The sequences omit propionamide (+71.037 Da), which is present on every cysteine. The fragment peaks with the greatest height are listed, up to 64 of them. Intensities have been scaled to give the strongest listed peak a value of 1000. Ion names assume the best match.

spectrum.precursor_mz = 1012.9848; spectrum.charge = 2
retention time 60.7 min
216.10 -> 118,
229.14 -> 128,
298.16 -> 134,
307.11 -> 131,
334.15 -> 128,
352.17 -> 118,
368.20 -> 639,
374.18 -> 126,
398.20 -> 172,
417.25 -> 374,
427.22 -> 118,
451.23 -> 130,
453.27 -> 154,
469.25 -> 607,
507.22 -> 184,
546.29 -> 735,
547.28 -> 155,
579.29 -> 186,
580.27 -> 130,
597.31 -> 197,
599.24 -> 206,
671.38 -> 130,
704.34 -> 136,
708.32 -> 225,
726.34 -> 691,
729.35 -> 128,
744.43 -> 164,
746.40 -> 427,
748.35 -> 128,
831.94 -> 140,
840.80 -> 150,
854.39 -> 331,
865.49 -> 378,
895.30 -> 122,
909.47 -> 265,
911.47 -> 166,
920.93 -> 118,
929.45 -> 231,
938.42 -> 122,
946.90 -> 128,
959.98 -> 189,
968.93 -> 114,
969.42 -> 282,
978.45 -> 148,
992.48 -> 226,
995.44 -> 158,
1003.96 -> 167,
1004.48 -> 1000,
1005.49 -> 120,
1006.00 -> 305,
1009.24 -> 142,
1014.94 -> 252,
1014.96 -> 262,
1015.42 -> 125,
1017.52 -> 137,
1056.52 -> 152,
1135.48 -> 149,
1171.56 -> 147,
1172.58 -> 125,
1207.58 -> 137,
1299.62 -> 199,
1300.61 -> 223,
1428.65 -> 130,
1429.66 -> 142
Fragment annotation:
417.25,y3 +LER
546.29,y4 +E
746.40,y6 +TV
909.47,y7 +Y
1056.52,y8 +F
1171.56,y9 +D
1299.62,y10 +Q
1428.65,y11 +E
368.20,b4
469.25,b5 +T
597.31,b6 +Q
726.34,b7 +E
854.39,b8 +Q
969.42,b9 +D
451.23,b5-H2O
579.29,b6-H2O
580.27,b6-NH3
708.32,b7-H2O
1003.96,p-H2O 2+
1004.48,p-NH3 2+
398.20,internal-PQAT
1429.66,y11 iso1
Leading candidate: APQATQEQDFYTVELER
Reliability: confident
Calculated monoisotopic mass: 2023.9487 Da
Mass error: +3.1 ppm
Protein's organism: Homo sapiens
Measured neutral mass: 2023.955 Da
Order not shown by the fragments: A1-A4, T12-V13, L15-R17

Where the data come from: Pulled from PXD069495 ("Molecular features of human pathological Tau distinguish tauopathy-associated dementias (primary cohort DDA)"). Taxonomy: Homo sapiens. Recorded for this sample: material: cerebral cortex; clinical group: Alzheimer disease; extract: sarkosyl-insoluble fraction. Protein digestion was performed with trypsin. Which instrument? timsTOF Pro.